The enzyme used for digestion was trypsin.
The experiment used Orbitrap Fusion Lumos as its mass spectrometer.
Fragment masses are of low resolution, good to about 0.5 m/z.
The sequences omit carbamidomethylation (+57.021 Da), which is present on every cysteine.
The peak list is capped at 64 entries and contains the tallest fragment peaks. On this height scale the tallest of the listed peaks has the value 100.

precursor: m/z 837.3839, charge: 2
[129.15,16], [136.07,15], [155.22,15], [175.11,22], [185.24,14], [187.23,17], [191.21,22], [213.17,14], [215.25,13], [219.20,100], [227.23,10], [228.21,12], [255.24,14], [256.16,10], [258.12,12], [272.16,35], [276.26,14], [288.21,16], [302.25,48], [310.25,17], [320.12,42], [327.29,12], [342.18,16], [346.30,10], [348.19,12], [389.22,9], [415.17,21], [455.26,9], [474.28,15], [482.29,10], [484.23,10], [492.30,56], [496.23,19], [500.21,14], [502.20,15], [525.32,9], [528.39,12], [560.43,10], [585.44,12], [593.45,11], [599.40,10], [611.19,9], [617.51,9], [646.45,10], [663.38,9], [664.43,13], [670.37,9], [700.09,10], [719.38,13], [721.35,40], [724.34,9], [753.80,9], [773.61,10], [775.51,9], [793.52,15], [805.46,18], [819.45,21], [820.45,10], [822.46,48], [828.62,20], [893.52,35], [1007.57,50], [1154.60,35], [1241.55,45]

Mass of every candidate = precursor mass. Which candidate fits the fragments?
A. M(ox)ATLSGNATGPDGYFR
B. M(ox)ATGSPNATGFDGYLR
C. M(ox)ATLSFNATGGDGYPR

(C)
Totals of matched b and y ions: 6 for A, 5 for B and 12 for C.

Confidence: 99%
Matched peaks: 136.07 is imm Y, 175.11 is y1, 191.21 is a2, 219.20 is b2, 255.24 is y2-NH3, 272.16 is y2, 302.25 is b3-H2O, 320.12 is b3, 415.17 is b4-H2O, 474.28 is y4-H2O, 492.30 is y4, 502.20 is b5-H2O, 664.43 is y6, 721.35 is y7, 805.46 is y8-NH3, 822.46 is y8, 828.62 is prec-H2O²⁺, 893.52 is y9, 1007.57 is y10, 1154.60 is y11, 1241.55 is y12